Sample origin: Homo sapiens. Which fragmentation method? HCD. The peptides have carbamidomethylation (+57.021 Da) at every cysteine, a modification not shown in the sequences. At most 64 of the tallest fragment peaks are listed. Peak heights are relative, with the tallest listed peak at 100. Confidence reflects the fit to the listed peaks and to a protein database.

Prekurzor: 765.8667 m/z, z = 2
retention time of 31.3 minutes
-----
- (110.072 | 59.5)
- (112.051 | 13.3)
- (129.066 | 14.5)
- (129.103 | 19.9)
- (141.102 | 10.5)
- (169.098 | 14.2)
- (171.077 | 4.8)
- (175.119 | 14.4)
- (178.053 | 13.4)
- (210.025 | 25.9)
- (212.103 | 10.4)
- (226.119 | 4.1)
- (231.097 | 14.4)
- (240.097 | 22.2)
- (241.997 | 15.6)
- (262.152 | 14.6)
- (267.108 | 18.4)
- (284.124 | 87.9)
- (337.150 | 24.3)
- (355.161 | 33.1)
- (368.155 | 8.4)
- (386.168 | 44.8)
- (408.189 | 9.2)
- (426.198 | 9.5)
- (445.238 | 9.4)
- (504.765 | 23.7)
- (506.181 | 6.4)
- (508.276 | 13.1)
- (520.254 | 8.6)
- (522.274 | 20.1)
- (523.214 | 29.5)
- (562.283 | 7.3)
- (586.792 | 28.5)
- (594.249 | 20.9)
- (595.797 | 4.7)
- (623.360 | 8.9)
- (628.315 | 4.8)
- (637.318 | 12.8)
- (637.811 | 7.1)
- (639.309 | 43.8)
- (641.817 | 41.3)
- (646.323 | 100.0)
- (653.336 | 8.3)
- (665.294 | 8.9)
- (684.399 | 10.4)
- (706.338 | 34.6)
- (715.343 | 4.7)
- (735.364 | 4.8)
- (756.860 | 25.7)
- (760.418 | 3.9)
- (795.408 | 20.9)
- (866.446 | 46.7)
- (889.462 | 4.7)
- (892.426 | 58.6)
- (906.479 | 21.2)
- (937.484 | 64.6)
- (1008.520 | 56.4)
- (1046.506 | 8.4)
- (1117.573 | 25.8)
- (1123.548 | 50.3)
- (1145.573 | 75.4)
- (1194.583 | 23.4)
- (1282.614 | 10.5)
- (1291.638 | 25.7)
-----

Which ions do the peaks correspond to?
110.072	imm. H
141.102	int. PA-CO
169.098	int. PA
212.103	a2
226.119	int. QP
231.097	y2-H2O
240.097	b2
267.108	int. HE
284.124	int. PAD
337.150	b3
355.161	int. PADA
368.155	y3-H2O
386.168	y3
408.189	b4
426.198	int. PADAA
504.765	y10^2
520.254	int. PGVHE
523.214	b5
562.283	y11^2
594.249	b6
637.318	y13-H2O^2
637.811	y13-NH3^2
639.309	y6
641.817	b13^2
646.323	y13^2
665.294	b7
706.338	b14^2
756.860	precursor-H2O^2
795.408	y7
866.446	y8
892.426	b9
937.484	y9
1008.520	y10
1046.506	b11
1117.573	a12
1123.548	y11
1145.573	b12
1194.583	y12
1282.614	b13
1291.638	y13

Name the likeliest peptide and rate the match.
(pyro)-QQPADAAARPGVHET
Conf.: near certain
Lower-ranked matches: n/a